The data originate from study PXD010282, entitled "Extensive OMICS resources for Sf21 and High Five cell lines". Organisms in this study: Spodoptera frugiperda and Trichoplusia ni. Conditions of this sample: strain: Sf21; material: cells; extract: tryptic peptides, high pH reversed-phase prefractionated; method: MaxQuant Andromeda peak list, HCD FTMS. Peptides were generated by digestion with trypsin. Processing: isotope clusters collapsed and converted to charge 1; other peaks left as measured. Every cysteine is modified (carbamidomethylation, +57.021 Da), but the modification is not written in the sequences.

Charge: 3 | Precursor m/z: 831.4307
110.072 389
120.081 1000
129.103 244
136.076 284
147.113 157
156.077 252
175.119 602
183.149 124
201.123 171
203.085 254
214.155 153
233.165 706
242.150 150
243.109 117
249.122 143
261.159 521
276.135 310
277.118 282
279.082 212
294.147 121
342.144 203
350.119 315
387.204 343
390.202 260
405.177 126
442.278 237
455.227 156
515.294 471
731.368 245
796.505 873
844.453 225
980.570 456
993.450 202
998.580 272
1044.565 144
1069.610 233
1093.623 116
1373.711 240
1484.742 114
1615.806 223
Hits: {"IFEFQLVNQNTNSLLTDKPDR": 0.55, "IFEFQLVNQNTNSLITDKPDR": 0.40}
Matched peaks under the best match:
175.12: y1+
515.29: y4+
731.37: y6+
844.45: y7+
1044.57: y9+
1373.71: y12+
1615.81: y14+
261.16: b2+
390.20: b3+
1484.74: y13-NH3+
233.17: a2+
201.12: int. SL
214.16: int. QL-CO
242.15: int. QL
243.11: int. NQ
249.12: int. FE-CO
276.14: int. FQ
277.12: int. FE
405.18: int. EFQ
120.08: imm. F